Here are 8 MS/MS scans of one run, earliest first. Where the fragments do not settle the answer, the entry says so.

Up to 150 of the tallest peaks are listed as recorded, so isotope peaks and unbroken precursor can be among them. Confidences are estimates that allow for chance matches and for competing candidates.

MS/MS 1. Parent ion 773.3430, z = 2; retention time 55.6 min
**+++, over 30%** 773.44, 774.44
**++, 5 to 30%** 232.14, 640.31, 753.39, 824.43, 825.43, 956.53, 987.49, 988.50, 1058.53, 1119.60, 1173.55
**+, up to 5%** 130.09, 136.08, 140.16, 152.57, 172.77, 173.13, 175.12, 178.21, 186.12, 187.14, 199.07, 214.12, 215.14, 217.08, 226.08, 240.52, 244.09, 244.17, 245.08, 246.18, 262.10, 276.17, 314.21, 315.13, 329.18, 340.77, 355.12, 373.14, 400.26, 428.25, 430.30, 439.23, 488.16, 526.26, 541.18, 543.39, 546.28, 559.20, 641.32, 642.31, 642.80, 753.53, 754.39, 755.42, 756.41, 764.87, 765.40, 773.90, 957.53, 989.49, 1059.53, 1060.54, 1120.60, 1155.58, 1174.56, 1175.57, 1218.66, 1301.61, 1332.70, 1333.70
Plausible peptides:
#1 N[+0.9840]EQDAYAINSYTR | 95%
Precursor error: -1.9 ppm
From protein: Acetyl-CoA acetyltransferase, mitochondrial (ACAT1, P24752)
Identified fragments:
y7: 824.43
y8: 987.49
y6: 753.39
y9: 1058.53
y10: 1173.55
y7 isotope: 825.43
y8 isotope: 988.50
y5: 640.31
y10 isotope: 1174.56
b2: 245.08
internal QD: 244.09
y9 isotope: 1059.53
Imm-Y: 136.08
y1: 175.12
y6 isotope: 754.39
internal QDA: 315.13
a2: 217.08
b5: 559.20
b3: 373.14
b4: 488.16
y9 2nd isotope: 1060.54
y3: 439.23
y11-H2O^2: 642.31
y4: 526.26
b3-H2O: 355.12
y11: 1301.61
y11-NH3^2: 642.80
y2: 276.17
b5-H2O: 541.18

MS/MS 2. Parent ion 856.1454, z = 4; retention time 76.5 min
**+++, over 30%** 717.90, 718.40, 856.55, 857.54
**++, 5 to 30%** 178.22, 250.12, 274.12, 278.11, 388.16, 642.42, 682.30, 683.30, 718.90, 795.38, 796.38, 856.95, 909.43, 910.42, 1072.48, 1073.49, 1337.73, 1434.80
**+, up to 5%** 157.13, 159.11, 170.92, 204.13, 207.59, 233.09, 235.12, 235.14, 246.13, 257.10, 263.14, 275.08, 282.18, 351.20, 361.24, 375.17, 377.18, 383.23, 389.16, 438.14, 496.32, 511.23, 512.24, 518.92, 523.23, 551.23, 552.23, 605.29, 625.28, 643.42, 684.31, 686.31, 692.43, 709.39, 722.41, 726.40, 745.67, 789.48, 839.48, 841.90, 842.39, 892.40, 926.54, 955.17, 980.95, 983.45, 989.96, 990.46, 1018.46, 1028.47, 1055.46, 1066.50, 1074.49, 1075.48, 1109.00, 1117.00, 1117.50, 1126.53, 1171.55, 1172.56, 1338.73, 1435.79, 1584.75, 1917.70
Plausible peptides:
#1 LC[+57.0215]NYVSVNGATAHPHIENDGTVYNIGNC[+57.0215]FGK | 90%
Precursor error: -2.6 ppm
From protein: Retinoid isomerohydrolase (RPE65, Q16518)
Cleavage: one end was not made by the enzyme
Identified fragments:
y6: 682.30
y9: 1072.48
b2: 274.12
y6 isotope: 683.30
internal NY: 278.11
internal NY-CO: 250.12
y8: 909.43
y7: 795.38
y9 isotope: 1073.49
y7 isotope: 796.38
b3: 388.16
y5: 625.28
b21-NH3^2: 1117.50
internal C[+57.0215]NY: 438.14
y6 2nd isotope: 684.31
y3: 351.20
a2: 246.13
y10: 1171.55
y4: 511.23
internal NYV: 377.18
y8-NH3: 892.40
b4: 551.23
y9 2nd isotope: 1074.49
y9-NH3: 1055.46
internal C[+57.0215]N: 275.08
internal YV-CO: 235.14
b20^2: 1075.48
b18-NH3^2: 980.95
b20-H2O^2: 1066.50
b21-H2O^2: 1117.00
a4: 523.23
b3 isotope: 389.16
y2: 204.13
b4 isotope: 552.23
internal YV: 263.14
internal HP: 235.12

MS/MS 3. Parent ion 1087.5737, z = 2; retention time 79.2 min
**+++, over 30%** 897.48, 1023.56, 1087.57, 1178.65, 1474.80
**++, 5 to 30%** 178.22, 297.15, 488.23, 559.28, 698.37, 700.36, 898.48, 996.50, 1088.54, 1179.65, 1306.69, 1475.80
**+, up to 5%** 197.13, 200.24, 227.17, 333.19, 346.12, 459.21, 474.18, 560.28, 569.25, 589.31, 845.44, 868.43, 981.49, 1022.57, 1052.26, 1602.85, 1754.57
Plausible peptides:
#1 LISEEQPAQPALPIQPEGTR | 90%
Precursor error: -2.3 ppm
From protein: Type 2 phosphatidylinositol 4,5-bisphosphate 4-phosphatase (PIP4P2, Q8N4L2)
Cleavage: one end was not made by the enzyme
Identified fragments:
parent^2: 1087.57
y11: 1178.65
y8: 897.48
y14: 1474.80
y11 isotope: 1179.65
y14 isotope: 1475.80
y5: 559.28
y8 isotope: 898.48
internal QPA: 297.15
y12: 1306.69
b9: 996.50
b6: 700.36
internal SEEQ: 474.18
b2: 227.17
internal SEE: 346.12
b8: 868.43
y15: 1602.85
y3: 333.19
internal ISEE: 459.21

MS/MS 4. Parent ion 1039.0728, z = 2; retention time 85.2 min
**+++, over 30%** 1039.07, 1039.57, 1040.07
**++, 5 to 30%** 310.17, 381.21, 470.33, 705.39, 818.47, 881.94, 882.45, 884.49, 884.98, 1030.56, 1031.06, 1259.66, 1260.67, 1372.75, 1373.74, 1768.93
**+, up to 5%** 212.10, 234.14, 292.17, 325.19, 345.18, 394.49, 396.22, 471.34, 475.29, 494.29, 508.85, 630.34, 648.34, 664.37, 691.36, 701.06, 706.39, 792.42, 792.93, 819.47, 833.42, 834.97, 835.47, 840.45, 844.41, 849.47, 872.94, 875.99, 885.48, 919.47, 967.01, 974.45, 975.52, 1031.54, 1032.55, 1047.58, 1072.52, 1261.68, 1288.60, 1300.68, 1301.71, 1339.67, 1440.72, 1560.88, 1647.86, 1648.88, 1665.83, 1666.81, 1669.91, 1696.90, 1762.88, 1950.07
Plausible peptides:
#1 KTSLSFLNRPDLPNLAYK | 99%
Precursor error: -2.8 ppm
From protein: Palmitoyl-protein thioesterase ABHD10, mitochondrial (ABHD10, Q9NUJ1)
Cleavage: one end was not made by the enzyme
Identified fragments:
parent^2: 1039.07
b11: 1259.66
y9: 1030.56
b11 isotope: 1260.67
b16^2 isotope: 884.98
y2: 310.17
b12: 1372.75
y3: 381.21
y6: 705.39
b16^2: 884.49
y7: 818.47
b11 2nd isotope: 1261.68
y14: 1647.86
y6 isotope: 706.39
b14^2: 792.42
y11: 1300.68
b11^2: 630.34
internal LPN: 325.19
y4: 494.29
internal PNLA: 396.22
b9: 1047.58
internal PN: 212.10
y7 isotope: 819.47
b15: 1696.90
b16^2 2nd isotope: 885.48
b15-NH3^2: 840.45
b6: 664.37

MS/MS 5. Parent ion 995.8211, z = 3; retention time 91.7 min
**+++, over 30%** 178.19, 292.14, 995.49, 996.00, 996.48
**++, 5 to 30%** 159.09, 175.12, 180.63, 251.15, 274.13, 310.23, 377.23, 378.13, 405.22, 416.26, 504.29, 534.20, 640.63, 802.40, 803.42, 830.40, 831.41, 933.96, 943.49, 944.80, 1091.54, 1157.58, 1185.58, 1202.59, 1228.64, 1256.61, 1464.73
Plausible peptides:
#1 GPHLVQSDGTVPFWAHAGNAIPS[+27.9949]SDQIR | 20%
#2 GPHLVQSDGTVPFWAHAGNAIPSS[+27.9949]DQIR | 20%
Localization is not certain.
Identified fragments (best match):
b3: 292.14
y11: 1185.58
b4: 405.22
b3-H2O: 274.13
b5: 504.29
y3: 416.26
y7: 830.40
y12: 1256.61
internal HL: 251.15
b11: 1091.54
a4: 377.23
y1: 175.12
Imm-W: 159.09
y14: 1464.73
y7 isotope: 831.41
y8: 943.49

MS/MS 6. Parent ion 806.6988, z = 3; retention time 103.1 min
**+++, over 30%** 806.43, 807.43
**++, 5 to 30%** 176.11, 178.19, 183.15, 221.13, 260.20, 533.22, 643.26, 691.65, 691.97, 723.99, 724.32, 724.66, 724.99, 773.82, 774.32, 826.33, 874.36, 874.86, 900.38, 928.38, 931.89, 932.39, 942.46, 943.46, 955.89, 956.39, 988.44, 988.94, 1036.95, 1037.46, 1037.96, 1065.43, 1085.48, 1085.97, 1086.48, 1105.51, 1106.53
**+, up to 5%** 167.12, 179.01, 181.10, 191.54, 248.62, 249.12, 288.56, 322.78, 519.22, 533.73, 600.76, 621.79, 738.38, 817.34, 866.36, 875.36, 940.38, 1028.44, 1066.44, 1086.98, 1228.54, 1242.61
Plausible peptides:
#1 FTPPLED[-18.0106]SC[+57.0215]FHYGFNSNYLK | 25%
#2 FTPPLEDS[-18.0106]C[+57.0215]FHYGFNSNYLK | 10%
Localization is not certain.
Identified fragments (best match):
y18^3 isotope: 724.32
y18^3 2nd isotope: 724.66
y8: 942.46
y17^2: 1036.95
y9: 1105.51
y18^3: 723.99
y17^2 isotope: 1037.46
a2: 221.13
y9 isotope: 1106.53
y2: 260.20
y17^2 2nd isotope: 1037.96
y18^2: 1085.48
b16-H2O^2: 932.39
y8 isotope: 943.46
y16^2: 988.44
y16^2 isotope: 988.94
y18^3 3rd isotope: 724.99
y15^2: 931.89
y17-NH3^2: 1028.44
y10: 1242.61
y6: 738.38
y10^2: 621.79
b2: 249.12

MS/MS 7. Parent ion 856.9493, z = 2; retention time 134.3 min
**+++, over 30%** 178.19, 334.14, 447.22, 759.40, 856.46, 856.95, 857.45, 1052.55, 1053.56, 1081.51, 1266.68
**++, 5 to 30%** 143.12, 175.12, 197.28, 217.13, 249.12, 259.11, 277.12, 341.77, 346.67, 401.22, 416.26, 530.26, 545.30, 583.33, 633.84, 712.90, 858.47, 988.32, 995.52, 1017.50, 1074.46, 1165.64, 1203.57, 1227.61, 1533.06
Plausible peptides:
#1 [+27.9949]-TFGLTLGHVVDEIQR | 80%
#2 T[+27.9949]FGLTLGHVVDEIQR | 5%
Localization is not certain.
From protein: Peroxisomal bifunctional enzyme (EHHADH, Q08426)
Identified fragments (best match):
parent^2 isotope: 857.45
b3: 334.14
y9: 1052.55
parent^2: 856.95
y11: 1266.68
y6: 759.40
y9 isotope: 1053.56
b4: 447.22
y4: 545.30
y10: 1165.64
b2-H2O: 259.11
a2: 249.12
b5-H2O: 530.26
y8: 995.52
y11^2: 633.84
b2: 277.12
y1: 175.12
y3: 416.26

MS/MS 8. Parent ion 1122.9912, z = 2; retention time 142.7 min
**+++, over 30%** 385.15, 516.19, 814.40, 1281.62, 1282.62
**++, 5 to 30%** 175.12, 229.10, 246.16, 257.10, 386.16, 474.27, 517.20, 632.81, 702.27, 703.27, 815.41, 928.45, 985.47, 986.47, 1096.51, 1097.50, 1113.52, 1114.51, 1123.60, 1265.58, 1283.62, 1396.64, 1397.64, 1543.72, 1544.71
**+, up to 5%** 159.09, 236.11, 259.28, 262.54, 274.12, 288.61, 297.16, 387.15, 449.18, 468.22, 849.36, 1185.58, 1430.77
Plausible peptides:
#1 C[+39.9949]IQMWFDPAQGNPNEEVAR | 75%
Identified fragments:
b3: 385.15
y12: 1281.62
y12 isotope: 1282.62
b4: 516.19
y7: 814.40
y9: 985.47
y13: 1396.64
b5: 702.27
y13 isotope: 1397.64
y14: 1543.72
y12 2nd isotope: 1283.62
y9 isotope: 986.47
b3 isotope: 386.16
b4 isotope: 517.20
y8: 928.45
y7 isotope: 815.41
y4: 474.27
y10: 1113.52
a2: 229.10
y1: 175.12
y2: 246.16
b2: 257.10
y10-NH3: 1096.51
y12-NH3^2: 632.81
internal PAQ: 297.16
internal PAQGN: 468.22
internal WFD: 449.18
Imm-W: 159.09

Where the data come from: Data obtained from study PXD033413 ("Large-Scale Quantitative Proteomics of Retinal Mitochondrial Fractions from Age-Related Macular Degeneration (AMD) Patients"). Sample origin: Homo sapiens. Recorded for this sample: material: retinal pigment epithelium, organelle-enriched fraction; clinical group: no AMD (Minnesota Grading System stage 1). Proteolysis: trypsin. Analysis was carried out on Orbitrap Fusion Lumos.